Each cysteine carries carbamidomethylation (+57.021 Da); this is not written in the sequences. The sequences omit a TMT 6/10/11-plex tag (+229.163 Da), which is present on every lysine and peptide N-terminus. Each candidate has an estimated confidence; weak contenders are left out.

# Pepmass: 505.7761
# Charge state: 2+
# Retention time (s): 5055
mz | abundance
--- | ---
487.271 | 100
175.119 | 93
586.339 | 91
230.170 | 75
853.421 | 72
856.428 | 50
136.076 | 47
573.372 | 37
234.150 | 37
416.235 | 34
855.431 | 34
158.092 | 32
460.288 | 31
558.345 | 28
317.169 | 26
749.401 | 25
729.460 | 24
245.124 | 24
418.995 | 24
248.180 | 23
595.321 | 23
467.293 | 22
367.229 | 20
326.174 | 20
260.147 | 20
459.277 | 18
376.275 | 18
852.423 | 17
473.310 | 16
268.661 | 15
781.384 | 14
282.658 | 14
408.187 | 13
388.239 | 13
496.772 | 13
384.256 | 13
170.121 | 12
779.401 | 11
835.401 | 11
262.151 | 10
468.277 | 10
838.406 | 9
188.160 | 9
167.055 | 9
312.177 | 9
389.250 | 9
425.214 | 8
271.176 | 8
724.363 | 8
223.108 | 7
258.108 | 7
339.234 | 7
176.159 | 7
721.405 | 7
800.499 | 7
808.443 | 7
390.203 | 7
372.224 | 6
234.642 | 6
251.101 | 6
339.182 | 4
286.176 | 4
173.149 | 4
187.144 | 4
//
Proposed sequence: GEAVYSR (0.99)
Molecular formula: C41[13C]4H72N11[15N]O14
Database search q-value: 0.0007
Measured neutral mass: 1009.538 Da
Order not shown by the fragments: none
Assignments: 136.08 = imm. Y, 158.09 = y1-NH3, 175.12 = y1, 230.17 = tag ion, 245.12 = y2-NH3, 262.15 = y2, 388.24 = a2, 408.19 = y3-NH3, 416.24 = b2, 425.21 = y3, 459.28 = a3, 487.27 = b3, 496.77 = precursor-H2O^2, 558.35 = a4, 586.34 = b4, 595.32 = y5, 721.41 = a5, 724.36 = y6, 749.40 = b5

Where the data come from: The sample is from Homo sapiens. Conditions of this sample: material: lung tissue; clinical group: never-smoker lung adenocarcinoma without EGFR or ALK alteration; extract: tryptic peptides, high-pH reversed-phase fraction, global proteome; fraction: 22. Digestion of the proteins employed trypsin. The spectra come from Q Exactive, and fragmentation was by HCD.